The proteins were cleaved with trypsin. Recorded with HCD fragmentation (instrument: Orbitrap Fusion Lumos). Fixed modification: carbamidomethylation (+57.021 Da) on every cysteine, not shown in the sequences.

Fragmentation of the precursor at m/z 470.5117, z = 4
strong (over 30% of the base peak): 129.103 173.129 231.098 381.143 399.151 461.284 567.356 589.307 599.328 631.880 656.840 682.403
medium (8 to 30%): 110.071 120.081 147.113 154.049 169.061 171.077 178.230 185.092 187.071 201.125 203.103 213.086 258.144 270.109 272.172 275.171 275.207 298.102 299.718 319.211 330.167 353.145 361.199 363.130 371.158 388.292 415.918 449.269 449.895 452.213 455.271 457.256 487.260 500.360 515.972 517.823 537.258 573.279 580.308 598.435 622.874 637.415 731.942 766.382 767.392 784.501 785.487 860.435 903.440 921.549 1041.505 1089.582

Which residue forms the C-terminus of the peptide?
K, that is, lysine.

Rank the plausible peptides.
EGETVTEVIHGEPIIKK (99%)

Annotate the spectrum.
- 110.071: immonium H
- 129.103: y1-H2O
- 147.113: y1
- 169.061: b2-H2O
- 173.129: internal TV-CO
- 187.071: b2
- 201.125: internal TV
- 203.103: internal ET-CO
- 213.086: internal ET-H2O
- 231.098: internal ET
- 275.207: y2
- 298.102: b3-H2O
- 299.718: y5 2+
- 330.167: internal ETV
- 388.292: y3
- 399.151: b4-H2O
- 455.271: y12 3+
- 461.284: y8 2+
- 517.823: y9 2+
- 567.356: y10 2+
- 598.435: y5
- 622.874: y11-H2O 2+
- 631.880: y11 2+
- 682.403: y12 2+
- 731.942: y13 2+
- 784.501: y7
- 921.549: y8